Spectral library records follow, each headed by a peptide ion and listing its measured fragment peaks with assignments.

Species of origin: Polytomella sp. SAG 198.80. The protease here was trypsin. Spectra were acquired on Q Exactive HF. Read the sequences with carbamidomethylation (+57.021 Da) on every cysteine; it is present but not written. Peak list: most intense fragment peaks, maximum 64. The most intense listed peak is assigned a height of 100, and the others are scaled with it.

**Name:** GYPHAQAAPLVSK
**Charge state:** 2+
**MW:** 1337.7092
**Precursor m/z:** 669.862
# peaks
129.103   9 = y1-H2O
136.076   7 = Imm-Y
147.113   7 = y1
207.125   8 = int PH-CO
210.025   7
234.145   22 = y2
235.120   23 = int PH
323.159   6
333.214   9 = y3
406.180   8
411.698   6
424.194   7
428.212   7
431.262   8
434.213   7 = int PHAQ
447.218   10 = b9++
459.258   8
479.238   15
499.103   7
505.253   24 = int PHAQA
511.295   36 = y10++
516.288   14
523.263   16
526.241   11 = b5
532.312   13
538.299   9
543.351   46 = y5
547.805   8
556.310   98
559.819   46 = y11++
576.290   44 = int PHAQAA
614.387   16 = y6
624.275   7
626.308   17 = a6
633.331   8
651.364   21
654.300   12 = b6
672.301   23
685.425   15 = y7
693.371   8
697.338   7 = a7
714.352   8
719.366   6
725.335   22 = b7
768.378   8
780.396   8
786.426   46
788.424   18
796.363   77
813.487   20 = y8
854.421   14
864.451   6
875.450   15
884.521   100 = y9
894.443   15
937.474   8
946.492   17
978.509   10
995.496   18
1006.510   47 = b10
1021.583   29 = y10
1096.541   26
1118.598   30
1197.587   72
//
Probability correct: 0.99

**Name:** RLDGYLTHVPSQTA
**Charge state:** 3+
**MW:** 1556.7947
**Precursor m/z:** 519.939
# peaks
110.072   7 = Imm-H
120.081   9
129.102   5
136.076   7 = Imm-Y
175.119   7
187.144   5
203.102   8
215.139   5
230.130   5
231.097   9
272.125   3
299.061   4
302.135   6 = y3-NH3
385.214   6 = b3
434.218   7
439.219   6
442.242   5 = b4
464.754   9
469.745   17 = b8-H2O++
478.750   46 = b8++
486.256   4
502.260   5
517.274   5
528.285   23 = b9++
533.241   5
547.300   9
552.303   6
577.311   5 = a5
602.286   9
605.305   16 = b5
616.340   8
622.332   32
629.353   4
631.307   7
633.357   16
644.351   6
648.338   8
681.350   6
690.379   7
715.408   12
718.398   20 = b6
735.416   25
746.417   5
752.380   18
762.366   6
775.413   7
779.398   26
789.418   7
793.335   11
801.424   27 = b7-H2O
806.450   100
816.423   7
819.431   57 = b7
823.418   42
833.466   9
890.489   11
923.440   34
926.435   8
928.492   10
935.488   11 = y9-H2O
956.489   37 = b8
999.467   7
1027.565   50 = a9
1055.554   54 = b9
//
Probability correct: 0.99

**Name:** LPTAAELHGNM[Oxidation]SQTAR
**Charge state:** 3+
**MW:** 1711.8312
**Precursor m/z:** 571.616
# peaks
110.072   10 = Imm-H
129.102   16
136.076   7
147.113   8
175.119   14 = y1
341.177   6
359.202   7
448.729   7
472.273   6
477.234   18 = y9-CH4SO++
480.726   21
488.249   6
507.789   13
509.233   26 = y9++
532.931   11
533.277   8
563.305   30
564.945   8
565.775   7 = y10++
576.634   13
585.336   13
587.317   7
598.291   14
617.309   8
623.324   7
624.793   15
630.782   7
633.812   21 = y12-CH4SO++
641.340   14
645.332   13 = y6-CH4SO
659.336   7
665.809   27 = y12++
669.331   44 = y13-CH4SO++
672.850   9
681.315   11
684.329   10
690.339   22
699.334   14
701.328   36 = y13++
711.366   10
715.379   16
719.855   58 = y14-CH4SO++
725.348   7 = b14-H2O++
730.370   17
734.345   14 = b14++
737.321   7
751.852   53 = y14++
756.396   9
759.374   12 = y7-CH4SO
784.412   9
799.397   12
816.393   100 = y8-CH4SO
823.374   11 = y7
827.438   33
844.466   9
863.396   13
873.478   80
880.392   67 = y8
896.473   20
929.501   47
953.451   65 = y9-CH4SO
960.430   13
969.487   14
1017.452   51 = y9
//
Probability correct: 0.99

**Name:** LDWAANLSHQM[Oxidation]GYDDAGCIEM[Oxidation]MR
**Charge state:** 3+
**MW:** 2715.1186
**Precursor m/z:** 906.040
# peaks
159.091   9 = Imm-W
175.118   1 = y1
201.122   2 = a2
225.096   1
229.117   2 = b2
258.121   1
274.116   1
302.111   2
306.157   1 = y2
359.154   3
373.148   2 = int DWA
389.193   2 = y3-CH4SO
415.194   6 = b3
440.218   2
444.182   2 = int DWAA
448.227   1
453.192   3 = y3
458.228   2
486.231   3 = b4
505.251   1
518.236   5 = y4-CH4SO
523.263   1
547.285   1
557.267   1 = b5
582.230   8 = y4
631.318   4 = y5-CH4SO
651.315   3
666.308   2
695.314   6 = y5
722.339   4
767.330   3
791.342   9
841.439   8
848.371   22 = y7-CH4SO
855.349   5 = y6
890.439   21
912.364   23 = y7
919.404   20 = y8-CH4SO
923.350   8 = y15++
934.856   9
951.269   4
983.403   17 = y8
987.404   10
1003.527   15
1023.419   9
1034.423   17
1048.418   8
1051.944   10
1083.938   12
1087.452   8
1098.431   12 = y9
1115.948   10 = y19++
1119.464   15
1149.444   21
1213.443   21 = y10
1359.729   100
1369.543   16 = y12-CH4SO
1433.520   17
1452.584   18
1516.575   20 = y13-CH4SO
//
Probability correct: 0.90
Other candidates: LDWAANLSHQM[Oxidation]GYDDAGCIEMM[Oxidation]R - 0.10

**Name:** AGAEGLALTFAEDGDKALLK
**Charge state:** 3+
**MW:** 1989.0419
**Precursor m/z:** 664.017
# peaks
120.080   11 = Imm-F
136.075   5
147.112   3 = y1
157.133   2
185.127   4
204.133   2
205.096   4
242.148   4 = int GLA
260.194   2 = y2
261.158   3
279.095   2
305.179   5
325.184   3
353.177   2
386.165   2 = b5
402.232   9
404.248   3
471.246   3
475.236   3
491.188   4
499.254   3 = b6
517.330   2
530.275   2 = y10++
549.292   7
552.312   5
562.286   4
564.235   2
570.319   3
572.408   2 = y5
581.260   4
603.301   10
607.786   11
609.254   2
614.346   18
621.277   2
636.328   5
638.300   13
647.334   4
654.339   10 = y12++
675.368   7
677.846   2
711.342   6
716.383   4
721.281   3
744.456   10 = y7
747.385   3
751.382   17
757.357   10
773.428   4
790.397   13
800.377   5 = b17-H2O++
806.403   6
843.381   28
850.443   35
859.477   5 = y8
912.450   10
914.447   67
937.457   15
988.519   23 = y9
1059.547   30 = y10
1077.507   100
1206.623   33 = y11
1214.566   65
1307.664   31 = y12
//
Probability correct: 0.99